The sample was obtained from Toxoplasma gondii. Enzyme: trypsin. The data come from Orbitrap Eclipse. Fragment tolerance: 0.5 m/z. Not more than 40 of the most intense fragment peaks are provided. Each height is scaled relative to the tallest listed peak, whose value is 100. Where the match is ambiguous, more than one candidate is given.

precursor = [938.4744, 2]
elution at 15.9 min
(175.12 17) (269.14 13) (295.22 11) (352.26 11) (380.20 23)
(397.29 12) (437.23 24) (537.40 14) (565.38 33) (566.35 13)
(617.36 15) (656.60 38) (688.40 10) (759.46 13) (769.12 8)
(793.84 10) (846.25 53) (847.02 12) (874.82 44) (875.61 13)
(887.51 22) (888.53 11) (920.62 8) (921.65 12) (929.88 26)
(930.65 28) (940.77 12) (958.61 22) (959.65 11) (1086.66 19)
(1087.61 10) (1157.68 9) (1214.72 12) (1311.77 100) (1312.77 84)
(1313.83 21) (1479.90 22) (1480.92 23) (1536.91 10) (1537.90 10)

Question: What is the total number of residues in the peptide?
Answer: The peptide has 22 residues.

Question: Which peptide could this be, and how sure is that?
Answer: KGPGGPAPGAQAGAAAGAGQER
ID confidence: 0.99

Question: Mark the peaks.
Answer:
175.12 y1
380.20 b5-NH3
397.29 b5
537.40 a7
565.38 b7
566.35 b7 isotope
617.36 y6
656.60 y15++
688.40 y7
759.46 y8
769.12 y18++
846.25 y20++
874.82 y21++
887.51 y10
888.53 y10 isotope
929.88 p-H2O++
958.61 y11
959.65 y11 isotope
1086.66 y12
1087.61 y12 isotope
1157.68 y13
1214.72 y14
1311.77 y15
1312.77 y15 isotope
1479.90 y17
1480.92 y17 isotope
1536.91 y18
1537.90 y18 isotope

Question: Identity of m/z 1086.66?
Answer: m/z 1086.66 = y12; the last 12 residues (QAGAAAGAGQER), charge 1+.

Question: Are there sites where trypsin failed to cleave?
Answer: Yes; the enzyme missed 1, after K1.

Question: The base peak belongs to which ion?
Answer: The peak at m/z 1311.77 is y15: the last 15 residues (PGAQAGAAAGAGQER), charge 1+.

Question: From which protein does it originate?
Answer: Nuclear transport factor 2 (Ntf2) domain-containing protein (TGME49_243960, S8GF98), residues 747 to 768.